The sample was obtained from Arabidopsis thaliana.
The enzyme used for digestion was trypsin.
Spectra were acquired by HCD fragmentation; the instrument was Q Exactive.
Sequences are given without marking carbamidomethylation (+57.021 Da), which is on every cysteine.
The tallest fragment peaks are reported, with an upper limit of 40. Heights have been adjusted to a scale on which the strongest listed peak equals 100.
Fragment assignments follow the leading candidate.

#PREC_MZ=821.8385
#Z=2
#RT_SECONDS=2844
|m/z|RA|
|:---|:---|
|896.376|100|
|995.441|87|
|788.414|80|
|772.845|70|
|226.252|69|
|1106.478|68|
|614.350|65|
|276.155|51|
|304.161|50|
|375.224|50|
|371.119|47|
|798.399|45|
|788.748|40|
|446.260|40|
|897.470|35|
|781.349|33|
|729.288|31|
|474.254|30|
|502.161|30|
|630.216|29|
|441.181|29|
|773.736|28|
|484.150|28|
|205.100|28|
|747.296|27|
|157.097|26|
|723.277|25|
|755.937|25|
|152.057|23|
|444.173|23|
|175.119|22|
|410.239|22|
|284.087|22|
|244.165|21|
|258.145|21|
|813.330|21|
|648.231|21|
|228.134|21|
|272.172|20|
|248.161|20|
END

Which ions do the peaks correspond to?
y(2) +EK (276.16); y(3) +V (375.22); y(4) +A (446.26); y(6) +PA (614.35); y(7) +S(+79.97) (781.35); y(8) +D (896.38); y(9) +V (995.44); b(6) (648.23); b(7) +V (747.30); y(2)-H2O (258.15); y(8)-H3PO4 (798.40); y(9)-H3PO4 (897.47); y(10)-NH3 (1106.48); b(3)-H2O (284.09); b(4)-H2O (371.12); b(5)-H2O (502.16); b(6)-H2O (630.22); b(7)-H2O (729.29); parent-H3PO4(2+) (772.85); parent-NH3(2+) (813.33); int QV (228.13)

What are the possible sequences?
EGDSMQVDS(+79.97)PAAVEK, 0.99